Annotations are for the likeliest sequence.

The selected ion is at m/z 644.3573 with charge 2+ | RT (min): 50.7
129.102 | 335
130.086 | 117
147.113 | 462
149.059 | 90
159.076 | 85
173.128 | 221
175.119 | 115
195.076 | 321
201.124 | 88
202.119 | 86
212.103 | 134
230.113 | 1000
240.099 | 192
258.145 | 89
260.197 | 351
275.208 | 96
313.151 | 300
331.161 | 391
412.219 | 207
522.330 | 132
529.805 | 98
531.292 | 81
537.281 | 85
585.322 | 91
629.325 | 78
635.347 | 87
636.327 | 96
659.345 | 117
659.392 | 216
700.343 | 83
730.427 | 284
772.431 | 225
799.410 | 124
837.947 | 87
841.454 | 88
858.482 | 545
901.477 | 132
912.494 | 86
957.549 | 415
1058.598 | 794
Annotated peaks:
  147.113 y1 +K
  260.197 y2 +L
  522.330 y4 +YV
  659.392 y5 +H
  730.427 y6 +A
  858.482 y7 +Q
  957.549 y8 +V
  1058.598 y9 +T
  529.805 y9++
  230.113 b2 +TQ
  331.161 b3 +T
  629.325 b6 +VQA
  129.102 y1-H2O
  130.086 y1-NH3
  841.454 y7-NH3
  585.322 y10-NH3++
  212.103 b2-H2O
  313.151 b3-H2O
  412.219 b4-H2O
  202.119 a2
  635.347 precursor-H2O++
  173.128 int(TV-CO)
  201.124 int(TV)
Call: TQTVQAHYVLK (confidence 0.99)
Precursor error: +1.4 ppm; Bond coverage: 8 of 10; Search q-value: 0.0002; Species: Bos taurus; Observed mass: 1286.700 Da

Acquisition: Origin (species): Homo sapiens. Experimental condition: strain: LX-2; material: hepatic stellate cell lysate (in vitro labeling); comparison: 20 µM DP-PT probe versus 20 µM DP-PT probe plus 100 µM DP. Cleaved with trypsin. Fragmentation by HCD; spectra measured on Q Exactive.